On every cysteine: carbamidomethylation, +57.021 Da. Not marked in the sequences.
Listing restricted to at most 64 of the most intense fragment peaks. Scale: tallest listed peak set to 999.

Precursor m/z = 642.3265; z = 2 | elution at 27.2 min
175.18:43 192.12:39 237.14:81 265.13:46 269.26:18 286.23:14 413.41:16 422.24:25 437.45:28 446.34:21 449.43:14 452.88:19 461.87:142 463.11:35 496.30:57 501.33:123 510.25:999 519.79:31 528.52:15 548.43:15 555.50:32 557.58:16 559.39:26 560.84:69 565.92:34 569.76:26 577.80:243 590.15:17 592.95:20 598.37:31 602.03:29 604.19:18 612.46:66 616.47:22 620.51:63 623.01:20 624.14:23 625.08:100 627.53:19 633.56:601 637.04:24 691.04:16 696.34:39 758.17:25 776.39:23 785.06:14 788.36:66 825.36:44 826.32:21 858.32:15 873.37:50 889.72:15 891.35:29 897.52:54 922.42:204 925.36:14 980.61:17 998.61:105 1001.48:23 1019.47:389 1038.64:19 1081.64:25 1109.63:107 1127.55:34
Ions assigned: 175.18 = y1 +R, 496.30 = y4 +HLA, 897.52 = y8, 998.61 = y9 +T, 577.80 = y10^2 +R, 286.23 = b2 +ER, 788.36 = b7, 1109.63 = b10 +HLA, 1081.64 = a10, 633.56 = parent-H2O^2
Leading candidate: ERTASNEHLAR (0.99)
Modifications: none
Calculated mass: 1282.6378 Da
Precursor error: +0.5 ppm
Share of listed intensity explained: 28%
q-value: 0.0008
Precursor neutral mass: 1282.638 Da
Stretches of unproven order: A4-E7, H8-A10

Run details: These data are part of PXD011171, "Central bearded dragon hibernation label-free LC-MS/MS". Material from Pogona vitticeps was analysed. Digestion: trypsin. MS/MS acquired on Orbitrap Fusion Lumos. Low-resolution MS/MS; allow 0.5 m/z on fragment masses.